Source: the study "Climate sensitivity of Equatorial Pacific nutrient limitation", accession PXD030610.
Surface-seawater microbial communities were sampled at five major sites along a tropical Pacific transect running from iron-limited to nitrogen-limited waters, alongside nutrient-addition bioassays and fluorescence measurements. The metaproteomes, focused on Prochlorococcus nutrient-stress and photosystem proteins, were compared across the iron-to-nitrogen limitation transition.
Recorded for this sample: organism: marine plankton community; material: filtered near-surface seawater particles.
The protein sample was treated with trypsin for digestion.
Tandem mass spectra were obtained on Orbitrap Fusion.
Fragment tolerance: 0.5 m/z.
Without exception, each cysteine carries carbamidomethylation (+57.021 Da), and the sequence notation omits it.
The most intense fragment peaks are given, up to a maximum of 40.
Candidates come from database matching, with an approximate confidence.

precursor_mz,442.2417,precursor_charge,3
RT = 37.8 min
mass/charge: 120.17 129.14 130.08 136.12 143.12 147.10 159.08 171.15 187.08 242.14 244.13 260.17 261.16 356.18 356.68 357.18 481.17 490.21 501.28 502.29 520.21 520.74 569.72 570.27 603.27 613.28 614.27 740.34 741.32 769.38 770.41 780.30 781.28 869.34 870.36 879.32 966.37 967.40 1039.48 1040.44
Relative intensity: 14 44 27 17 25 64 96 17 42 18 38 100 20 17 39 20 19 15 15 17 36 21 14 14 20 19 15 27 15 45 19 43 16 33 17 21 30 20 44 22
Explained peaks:
| m/z | ion |
|---|---|
| 147.10 | y(1) +K |
| 260.17 | y(2) +I |
| 490.21 | y(4) +DD |
| 603.27 | y(5) +I |
| 740.34 | y(6) +H |
| 869.34 | y(7) +E |
| 1039.48 | y(9) +GI |
| 520.21 | y(9)++ |
| 570.27 | y(10)++ +V |
| 613.28 | y(11)++ +S |
| 187.08 | b(2) +VS |
| 129.14 | y(1)-H2O |
| 242.14 | y(2)-H2O |
| 357.18 | y(3)-H2O |
| 159.08 | a(2) |
| 741.32 | y(6) 13C |
| 870.36 | y(7) 13C |
| 1040.44 | y(9) 13C |
First choice: VSVGIEHIDDIK (0.70); else VSVGLEHIDDIK (0.25)
I/L variants: identical fragment masses.
Observed mass: 1323.703 Da